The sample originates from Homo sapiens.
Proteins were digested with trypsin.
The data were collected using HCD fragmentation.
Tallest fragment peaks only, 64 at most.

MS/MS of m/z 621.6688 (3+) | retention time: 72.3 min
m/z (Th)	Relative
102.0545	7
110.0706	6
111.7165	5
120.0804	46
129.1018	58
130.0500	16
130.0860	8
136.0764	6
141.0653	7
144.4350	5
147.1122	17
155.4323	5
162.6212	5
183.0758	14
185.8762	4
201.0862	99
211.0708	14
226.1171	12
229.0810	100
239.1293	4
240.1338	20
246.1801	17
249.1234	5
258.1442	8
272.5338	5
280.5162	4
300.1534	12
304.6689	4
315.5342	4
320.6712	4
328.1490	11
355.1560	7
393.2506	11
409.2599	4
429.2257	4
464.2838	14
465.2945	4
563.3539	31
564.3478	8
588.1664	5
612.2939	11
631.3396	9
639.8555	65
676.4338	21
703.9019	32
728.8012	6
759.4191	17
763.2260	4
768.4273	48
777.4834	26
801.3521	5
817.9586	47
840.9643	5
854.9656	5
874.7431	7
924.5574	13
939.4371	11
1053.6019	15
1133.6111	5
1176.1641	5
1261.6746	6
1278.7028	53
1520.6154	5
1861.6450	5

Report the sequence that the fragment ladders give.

The neutral mass of the precursor (m/z 621.6688, 3+) is 1861.985 Da.

The y series goes from the C-terminus, and its starting value is water plus a proton (19.018):
y1 147.1122: +128.0944 = K
y2 246.1801: +99.0679 = V
y3 393.2506: +147.0705 = F
y4 464.2838: +71.0332 = A
y5 563.3539: +99.0701 = V
y6 676.4338: +113.0799 = L/I
y7 777.4834: +101.0496 = T
y8 924.5574: +147.0740 = F
y9 1053.6019: +129.0445 = E
y11 1278.7028: +225.1009 = a gap that could be P + Q
Step from the last y ion to MH+: 584.29 = a gap, not read here

Here is the b series, read from the N-terminus and starting from a proton (1.007):
b2 229.0810: +228.0737 = a gap that could be M + P, or N + N
b3 328.1490: +99.0680 = V
b? 939.4371: +611.2881 = a gap, not read here

Joining the ladders at b 328.1490 and y 1278.7028: 257.15 = a gap that could be E + K, or R + T

These singly charged ions give only part of the sequence: [gap 228.0737]V[gap 257.15][gap 225.1009]EFTLVAFVK. Each L may be isoleucine.

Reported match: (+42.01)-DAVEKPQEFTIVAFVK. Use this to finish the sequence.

228.0737 Da is (+42.01)-DA, whose residues add up to 228.075.
257.15 Da is EK, whose residues add up to 257.138.
225.1009 Da is PQ, whose residues add up to 225.111.
The peptide's calculated mass is 1861.983 Da.

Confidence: almost certain
Fragment assignments: 147.1122 -> y1, 246.1801 -> y2, 393.2506 -> y3, 464.2838 -> y4, 563.3539 -> y5, 676.4338 -> y6, 777.4834 -> y7, 924.5574 -> y8, 1053.6019 -> y9, 1278.7028 -> y11, 639.8555 -> y11^2, 703.9019 -> y12^2, 768.4273 -> y13^2, 817.9586 -> y14^2, 229.0810 -> b2, 328.1490 -> b3, 939.4371 -> b8, 129.1018 -> y1-H2O, 130.0860 -> y1-NH3, 1261.6746 -> y11-NH3, 631.3396 -> y11-NH3^2, 759.4191 -> y13-H2O^2, 211.0708 -> b2-H2O, 130.0500 -> a1, 201.0862 -> a2, 300.1534 -> a3, 226.1171 -> int PQ, 240.1338 -> int EK-H2O, 249.1234 -> int FT, 258.1442 -> int EK, 102.0545 -> imm(E), 120.0804 -> imm(F)